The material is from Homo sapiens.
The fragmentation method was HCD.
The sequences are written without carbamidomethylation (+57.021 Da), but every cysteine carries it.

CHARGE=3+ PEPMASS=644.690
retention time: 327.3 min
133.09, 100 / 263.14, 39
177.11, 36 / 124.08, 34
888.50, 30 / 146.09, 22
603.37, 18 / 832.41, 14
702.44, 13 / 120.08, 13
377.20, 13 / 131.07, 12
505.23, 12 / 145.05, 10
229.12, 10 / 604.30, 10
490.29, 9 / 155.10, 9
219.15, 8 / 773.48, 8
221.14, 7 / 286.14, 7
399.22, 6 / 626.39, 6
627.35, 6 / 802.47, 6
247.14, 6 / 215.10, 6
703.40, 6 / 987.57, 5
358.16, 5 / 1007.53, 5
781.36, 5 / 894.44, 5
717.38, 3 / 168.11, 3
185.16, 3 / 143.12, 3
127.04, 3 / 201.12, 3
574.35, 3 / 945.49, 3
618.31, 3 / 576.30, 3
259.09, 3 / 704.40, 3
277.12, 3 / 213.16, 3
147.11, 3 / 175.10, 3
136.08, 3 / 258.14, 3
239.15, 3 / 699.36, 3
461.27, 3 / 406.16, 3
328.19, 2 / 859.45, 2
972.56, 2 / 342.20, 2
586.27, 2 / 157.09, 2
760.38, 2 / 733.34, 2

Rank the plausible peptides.
VFEEVLDLVDAVILTEK (high)

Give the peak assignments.
147.11 (y1+), 377.20 (y3+), 490.29 (y4+), 603.37 (y5+), 702.44 (y6+), 773.48 (y7+), 888.50 (y8+), 987.57 (y9+), 247.14 (b2+), 505.23 (b4+), 604.30 (b5+), 717.38 (b6+), 832.41 (b7+), 945.49 (b8+), 258.14 (y2-H2O+), 219.15 (a2+), 576.30 (a5+), 286.14 (int VDA), 328.19 (int VLD), 342.20 (int EVL), 358.16 (int EEV), 399.22 (int LVDA), 406.16 (int FEE), 120.08 (F immonium)

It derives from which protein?
Major vault protein (MVP, Q14764), residues 208 to 224.

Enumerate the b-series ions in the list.
b2, b4, b5, b6, b7 and b8.

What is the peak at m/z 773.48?
You are looking at y7+ at m/z 773.48, which corresponds to the last 7 residues (AVILTEK), charge 1+.